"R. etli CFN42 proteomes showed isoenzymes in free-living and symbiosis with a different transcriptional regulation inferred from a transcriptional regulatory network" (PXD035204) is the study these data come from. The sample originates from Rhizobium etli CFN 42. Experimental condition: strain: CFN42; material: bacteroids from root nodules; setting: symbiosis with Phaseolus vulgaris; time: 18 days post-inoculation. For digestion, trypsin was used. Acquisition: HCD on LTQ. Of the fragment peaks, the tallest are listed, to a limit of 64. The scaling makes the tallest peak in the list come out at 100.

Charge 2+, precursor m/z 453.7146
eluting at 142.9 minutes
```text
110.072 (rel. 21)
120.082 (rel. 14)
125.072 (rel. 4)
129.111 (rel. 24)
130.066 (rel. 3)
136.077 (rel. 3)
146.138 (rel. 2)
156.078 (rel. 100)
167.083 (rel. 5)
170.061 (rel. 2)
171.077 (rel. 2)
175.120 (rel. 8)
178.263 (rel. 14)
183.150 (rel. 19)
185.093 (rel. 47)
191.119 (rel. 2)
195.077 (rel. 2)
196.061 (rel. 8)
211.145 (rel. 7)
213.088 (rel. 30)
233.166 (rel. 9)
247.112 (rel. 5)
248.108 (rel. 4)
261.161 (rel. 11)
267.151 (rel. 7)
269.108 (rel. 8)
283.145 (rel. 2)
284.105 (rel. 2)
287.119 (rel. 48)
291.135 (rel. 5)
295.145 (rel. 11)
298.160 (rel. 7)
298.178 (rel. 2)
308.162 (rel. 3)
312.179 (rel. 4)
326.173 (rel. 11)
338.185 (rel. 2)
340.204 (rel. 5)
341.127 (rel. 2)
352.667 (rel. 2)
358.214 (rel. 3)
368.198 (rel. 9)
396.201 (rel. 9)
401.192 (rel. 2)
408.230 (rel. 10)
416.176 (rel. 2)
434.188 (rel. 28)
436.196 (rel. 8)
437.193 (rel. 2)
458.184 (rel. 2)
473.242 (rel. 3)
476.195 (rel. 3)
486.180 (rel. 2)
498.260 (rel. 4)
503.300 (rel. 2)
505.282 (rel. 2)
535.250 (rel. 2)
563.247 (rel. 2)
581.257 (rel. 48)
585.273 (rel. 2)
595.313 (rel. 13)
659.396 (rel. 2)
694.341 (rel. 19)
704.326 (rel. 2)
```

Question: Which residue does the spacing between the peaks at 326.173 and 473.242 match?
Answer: It works out to 147.069, which fits phenylalanine (F) (residue mass 147.068).

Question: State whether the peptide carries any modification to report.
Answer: No modification to report.

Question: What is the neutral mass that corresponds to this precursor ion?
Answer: Neutral mass: 905.415 Da; formula: (m/z − 1.00728) × 2.

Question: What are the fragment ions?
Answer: y1 (156.078) | y2 (287.119) | y3 (434.188) | y4 (581.257) | y4++ (291.135) | y5 (694.341) | y6++ (396.201) | b2 (213.088) | b3 (326.173) | b4 (473.242) | y2-H2O (269.108) | y3-H2O (416.176) | y4-H2O (563.247) | b2-H2O (195.077) | b3-H2O (308.162) | a2 (185.093) | a3 (298.178) | PI-CO internal (183.150) | PI internal (211.145) | IF-CO internal (233.166) | IF internal (261.161) | FF-CO internal (267.151) | FF internal (295.145) | PIF internal (358.214) | IFF internal (408.230) | PIFF internal (505.282) | imm. H (110.072) | imm. F (120.082)

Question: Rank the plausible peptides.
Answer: DPIFFMH
ID confidence: very strong, 99%